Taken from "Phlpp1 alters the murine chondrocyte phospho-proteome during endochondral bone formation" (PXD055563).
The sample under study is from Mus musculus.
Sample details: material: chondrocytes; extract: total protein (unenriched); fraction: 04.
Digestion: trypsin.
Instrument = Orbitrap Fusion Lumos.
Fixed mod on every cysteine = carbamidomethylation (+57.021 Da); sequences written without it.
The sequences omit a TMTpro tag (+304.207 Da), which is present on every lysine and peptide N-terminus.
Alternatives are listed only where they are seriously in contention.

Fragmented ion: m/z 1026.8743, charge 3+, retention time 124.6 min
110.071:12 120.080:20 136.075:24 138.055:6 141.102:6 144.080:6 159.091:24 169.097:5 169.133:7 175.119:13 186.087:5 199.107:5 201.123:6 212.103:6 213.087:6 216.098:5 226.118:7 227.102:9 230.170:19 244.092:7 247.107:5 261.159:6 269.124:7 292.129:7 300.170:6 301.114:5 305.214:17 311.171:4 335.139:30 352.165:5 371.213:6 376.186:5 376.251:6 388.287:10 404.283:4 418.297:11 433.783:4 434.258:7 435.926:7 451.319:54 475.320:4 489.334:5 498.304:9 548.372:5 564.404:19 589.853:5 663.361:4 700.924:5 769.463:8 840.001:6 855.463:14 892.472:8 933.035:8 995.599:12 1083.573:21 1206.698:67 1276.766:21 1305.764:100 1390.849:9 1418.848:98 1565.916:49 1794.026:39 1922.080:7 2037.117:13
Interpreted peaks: y2 +WF = 352.165, b2(2+) +KE = 433.783, b3 +E = 995.599, b3(2+) = 498.304, b5 +PN = 1206.698, b6 +V = 1305.764, b7 +L = 1418.848, b8 +F = 1565.916, b9(2+) +L = 840.001, b10 +D = 1794.026, b11(2+) +A = 933.035, b12 +G = 1922.080, b13 +D = 2037.117, b7-H2O(2+) = 700.924, a7 = 1390.849, internal QG = 186.087, internal EP-CO = 199.107, internal PN = 212.103, internal DQ-CO = 216.098, internal EP = 227.102, internal DQ = 244.092, internal LF = 261.159, internal QY = 292.129, internal IW = 300.170, internal GDQ = 301.114, internal PNV = 311.171, internal FLD = 376.186, imm F = 120.080, imm Y = 136.075, imm W = 159.091, tag ion = 305.214
Likeliest peptide: KEEPNVLFLDAGDQYQGTIWF (prob. 98%)
PTMs: only the fixed ones
Elemental formula: C131[13C]14H214N28[15N]4O41
Monoisotopic mass: 3077.5995 Da
Backbone bonds with an ion: 12 of 20
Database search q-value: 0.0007
Order taken from the database: K1-E2, P4-N5, Q14-I19, W20-F21